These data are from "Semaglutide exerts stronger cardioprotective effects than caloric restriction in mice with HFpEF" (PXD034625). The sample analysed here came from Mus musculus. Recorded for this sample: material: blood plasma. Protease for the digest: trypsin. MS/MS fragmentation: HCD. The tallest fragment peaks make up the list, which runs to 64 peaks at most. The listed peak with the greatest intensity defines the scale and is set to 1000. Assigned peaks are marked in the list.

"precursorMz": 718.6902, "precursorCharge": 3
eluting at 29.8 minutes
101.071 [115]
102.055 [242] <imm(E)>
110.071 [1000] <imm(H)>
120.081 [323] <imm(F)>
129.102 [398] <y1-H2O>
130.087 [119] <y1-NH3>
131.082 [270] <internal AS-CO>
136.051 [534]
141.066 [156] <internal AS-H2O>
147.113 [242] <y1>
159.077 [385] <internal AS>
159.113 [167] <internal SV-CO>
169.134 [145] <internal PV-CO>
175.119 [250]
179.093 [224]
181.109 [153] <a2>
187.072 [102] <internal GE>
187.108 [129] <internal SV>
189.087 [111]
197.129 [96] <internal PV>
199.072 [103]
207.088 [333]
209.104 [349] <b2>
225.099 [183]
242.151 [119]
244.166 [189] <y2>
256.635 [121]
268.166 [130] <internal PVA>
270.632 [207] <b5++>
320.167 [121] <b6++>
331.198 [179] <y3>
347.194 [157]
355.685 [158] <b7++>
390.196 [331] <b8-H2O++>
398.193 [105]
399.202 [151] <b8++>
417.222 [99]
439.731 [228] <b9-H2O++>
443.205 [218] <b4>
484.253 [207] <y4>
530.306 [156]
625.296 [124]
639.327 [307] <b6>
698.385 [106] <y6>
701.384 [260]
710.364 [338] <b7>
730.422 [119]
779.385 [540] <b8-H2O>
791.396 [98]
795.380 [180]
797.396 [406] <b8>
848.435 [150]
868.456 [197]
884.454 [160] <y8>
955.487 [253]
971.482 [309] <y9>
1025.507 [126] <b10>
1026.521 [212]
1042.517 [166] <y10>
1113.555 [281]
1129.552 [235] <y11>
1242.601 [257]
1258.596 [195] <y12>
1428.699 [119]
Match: HAFSPVASVESASGETLH(ox)SPK
How sure: 50%
Other possibilities: HAFSPVASVESASGETLHSP(ox)K, probability 25%
Too few site-determining ions to place the modification firmly.
Measured neutral mass: 2153.049 Da